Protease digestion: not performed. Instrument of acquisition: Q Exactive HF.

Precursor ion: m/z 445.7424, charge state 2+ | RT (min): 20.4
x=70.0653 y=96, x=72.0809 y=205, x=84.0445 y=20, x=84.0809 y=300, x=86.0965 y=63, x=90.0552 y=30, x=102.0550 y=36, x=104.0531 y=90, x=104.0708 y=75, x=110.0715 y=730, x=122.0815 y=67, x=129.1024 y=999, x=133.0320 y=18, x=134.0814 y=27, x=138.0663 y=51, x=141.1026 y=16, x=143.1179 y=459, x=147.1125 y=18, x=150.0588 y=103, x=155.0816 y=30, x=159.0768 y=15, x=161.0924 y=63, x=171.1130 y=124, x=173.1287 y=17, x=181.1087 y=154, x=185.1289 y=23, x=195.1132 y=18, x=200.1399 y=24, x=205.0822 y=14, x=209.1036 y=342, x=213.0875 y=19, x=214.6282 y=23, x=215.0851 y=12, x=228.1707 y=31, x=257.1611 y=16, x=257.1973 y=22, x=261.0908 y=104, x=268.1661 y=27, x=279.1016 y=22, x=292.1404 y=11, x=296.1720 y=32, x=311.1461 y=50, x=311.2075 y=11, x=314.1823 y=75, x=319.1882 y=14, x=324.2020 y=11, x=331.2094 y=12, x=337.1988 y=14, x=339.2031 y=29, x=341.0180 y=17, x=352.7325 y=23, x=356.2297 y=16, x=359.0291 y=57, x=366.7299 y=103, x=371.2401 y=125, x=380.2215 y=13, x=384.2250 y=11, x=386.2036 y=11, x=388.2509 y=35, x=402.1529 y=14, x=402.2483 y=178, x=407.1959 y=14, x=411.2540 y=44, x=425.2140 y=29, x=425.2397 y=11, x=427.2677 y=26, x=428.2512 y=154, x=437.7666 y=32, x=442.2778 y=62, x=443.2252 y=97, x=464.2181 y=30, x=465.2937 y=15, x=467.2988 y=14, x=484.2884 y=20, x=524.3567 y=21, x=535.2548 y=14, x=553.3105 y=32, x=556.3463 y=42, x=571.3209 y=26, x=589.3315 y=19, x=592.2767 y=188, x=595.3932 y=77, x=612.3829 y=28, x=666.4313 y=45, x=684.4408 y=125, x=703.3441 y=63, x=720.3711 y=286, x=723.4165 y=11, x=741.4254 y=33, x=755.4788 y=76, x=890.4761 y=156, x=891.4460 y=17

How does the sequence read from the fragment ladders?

The neutral mass calculated from the precursor m/z 445.7424 and charge 2+ is 889.470 Da.

y series (read from the C-terminus; start 19.018, water plus a proton):
y1 150.0588: +131.0410 = M
y2 279.1016: +129.0428 = E
y3 407.1959: +128.0943 = K
y4 464.2181: +57.0222 = G
y5 535.2548: +71.0367 = A
y6 592.2767: +57.0219 = G
y7 720.3711: +128.0944 = K
Delta (MH+ - last y): 170.11 = a gap that may be A + V, or G + L/I (this step gives no order)

b ladder, read from the N-terminal end, beginning with a proton (1.007):
b2 171.1130: +170.1057 = a gap that may be A + V, or G + L/I (this step gives no order)
b4 356.2297: +185.1167 = a gap that may be G + K (this step gives no order)
b5 427.2677: +71.0380 = A
b6 484.2884: +57.0207 = G
b7 612.3829: +128.0945 = K
b8 741.4254: +129.0425 = E
Last b ion to whole peptide (MH+, less water): 131.04 = M

These steps get as far as [gap 170.1057]KGAGKEM, leaving the gaps open.

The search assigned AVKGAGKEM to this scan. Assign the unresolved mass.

AV weighs 170.106, for the gap of 170.1057.
Its calculated mass is 889.469 Da, and the precursor gives 889.470.

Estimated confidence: confident, 99%
Peak assignments:
150.0588,y1
279.1016,y2
407.1959,y3
464.2181,y4
535.2548,y5
592.2767,y6
720.3711,y7
171.1130,b2
356.2297,b4
427.2677,b5
484.2884,b6
612.3829,b7
741.4254,b8
261.0908,y2-H2O
703.3441,y7-NH3
339.2031,b4-NH3
723.4165,b8-H2O
143.1179,a2
890.4761,parent
257.1611,internal KGA
314.1823,internal KGAG
386.2036,internal AGKE
72.0809,imm V
84.0445,imm E-H2O
84.0809,imm K-NH3
102.0550,imm E
104.0531,imm M